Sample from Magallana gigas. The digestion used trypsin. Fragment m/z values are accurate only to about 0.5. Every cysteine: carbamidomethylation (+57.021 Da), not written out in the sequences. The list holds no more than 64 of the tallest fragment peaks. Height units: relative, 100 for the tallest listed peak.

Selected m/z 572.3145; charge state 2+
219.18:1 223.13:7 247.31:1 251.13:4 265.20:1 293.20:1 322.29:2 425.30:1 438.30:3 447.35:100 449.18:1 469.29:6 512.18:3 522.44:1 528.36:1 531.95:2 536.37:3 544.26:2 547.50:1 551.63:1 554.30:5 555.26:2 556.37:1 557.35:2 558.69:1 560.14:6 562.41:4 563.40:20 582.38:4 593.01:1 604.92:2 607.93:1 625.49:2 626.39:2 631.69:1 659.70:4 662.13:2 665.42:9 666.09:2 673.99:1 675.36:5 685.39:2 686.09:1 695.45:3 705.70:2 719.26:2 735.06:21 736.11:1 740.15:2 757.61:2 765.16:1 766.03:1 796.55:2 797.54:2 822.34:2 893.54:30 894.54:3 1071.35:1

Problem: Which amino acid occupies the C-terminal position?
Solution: Arginine, symbol R.

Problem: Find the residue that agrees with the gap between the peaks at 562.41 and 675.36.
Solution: A difference of 112.95 is observed; it matches leucine or isoleucine (L/I), residue mass 113.08.

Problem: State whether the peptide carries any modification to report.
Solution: No reportable modification.

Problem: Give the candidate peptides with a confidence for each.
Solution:
1) SYPTLLFFR | 99%

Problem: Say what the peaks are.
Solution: 447.35 y7++ | 893.54 y7 | 563.40 precursor-H2O++ | 223.13 a2 | 469.29 y3 | 675.36 b6 | 582.38 y4 | 251.13 b2 | 562.41 b5 | 438.30 y7-H2O++ | 894.54 y7 iso1 | 695.45 y5 | 544.26 b5-H2O

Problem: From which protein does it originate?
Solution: Thioredoxin domain-containing protein (A0A8W8N7I4), residues 218 to 226; number of other genes with the same peptide: 1.